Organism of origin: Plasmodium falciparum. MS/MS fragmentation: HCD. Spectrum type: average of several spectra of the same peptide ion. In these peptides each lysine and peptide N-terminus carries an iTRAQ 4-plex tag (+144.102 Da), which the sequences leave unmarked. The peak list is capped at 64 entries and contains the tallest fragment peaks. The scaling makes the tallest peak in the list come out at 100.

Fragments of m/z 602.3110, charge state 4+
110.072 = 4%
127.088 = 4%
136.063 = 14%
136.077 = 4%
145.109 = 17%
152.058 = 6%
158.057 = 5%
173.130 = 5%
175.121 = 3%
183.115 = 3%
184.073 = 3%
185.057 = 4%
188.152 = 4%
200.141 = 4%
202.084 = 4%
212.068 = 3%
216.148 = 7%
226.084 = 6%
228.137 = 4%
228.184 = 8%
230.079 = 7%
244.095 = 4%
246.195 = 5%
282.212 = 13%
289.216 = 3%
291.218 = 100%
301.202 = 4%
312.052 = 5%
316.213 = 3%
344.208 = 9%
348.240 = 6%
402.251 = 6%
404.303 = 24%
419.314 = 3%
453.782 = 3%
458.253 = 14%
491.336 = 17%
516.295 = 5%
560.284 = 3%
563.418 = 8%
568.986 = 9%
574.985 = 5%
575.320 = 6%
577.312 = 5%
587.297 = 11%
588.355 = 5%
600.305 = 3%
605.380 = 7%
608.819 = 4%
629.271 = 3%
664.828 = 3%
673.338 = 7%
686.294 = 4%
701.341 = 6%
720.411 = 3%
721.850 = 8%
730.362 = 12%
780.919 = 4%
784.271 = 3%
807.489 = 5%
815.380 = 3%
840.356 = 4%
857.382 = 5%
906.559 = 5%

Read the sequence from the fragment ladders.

The precursor appears at m/z 602.3110 with charge 4+; its neutral mass is 2405.215 Da.

y ions read from the C-terminal end; the starting point is water plus a proton (19.018):
y1 291.218: +272.200 = K(+144.10)
y2 404.303: +113.085 = L/I
y3 491.336: +87.033 = S
y4 605.380: +114.044 = N
y5 720.411: +115.031 = D
Mass difference, last y ion to MH+: 1685.81 = an open gap

For the b series, read from the N-terminus and start from a proton (1.007):
b1 216.148: +215.141 = A with the terminal +144.10
b2 344.208: +128.060 = Q
b3 458.253: +114.045 = N
b4 587.297: +129.044 = E
b5 701.341: +114.044 = N
b6 815.380: +114.039 = N

From b 815.380, y 720.411 and the neutral mass: 871.44 = an open gap

These singly charged ions give only part of the sequence: AQNENN[871.44 Da]DNSLK. Leu and Ile weigh the same, so both are written L.

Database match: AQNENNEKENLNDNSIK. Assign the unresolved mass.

EK[iTRAQ4plex]ENLN accounts for the 871.44 gap (calc. 871.452).
The peptide's calculated mass is 2405.215 Da.

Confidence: 0.99
Assigned peaks:
- 291.218: y1
- 404.303: y2
- 491.336: y3
- 605.380: y4
- 720.411: y5
- 216.148: b1
- 344.208: b2
- 458.253: b3
- 587.297: b4
- 701.341: b5
- 815.380: b6
- 608.819: b8 2+
- 673.338: b9 2+
- 730.362: b10 2+
- 588.355: y4-NH3
- 600.305: b8-NH3 2+
- 664.828: b9-NH3 2+
- 721.850: b10-NH3 2+
- 188.152: a1
- 316.213: a2
- 184.073: internal NS-H2O
- 200.141: internal NL-CO
- 202.084: internal NS
- 226.084: internal NE-H2O
- 228.137: internal NL
- 230.079: internal ND
- 244.095: internal NE
- 402.251: internal EK
- 516.295: internal NEK
- 145.109: tag ion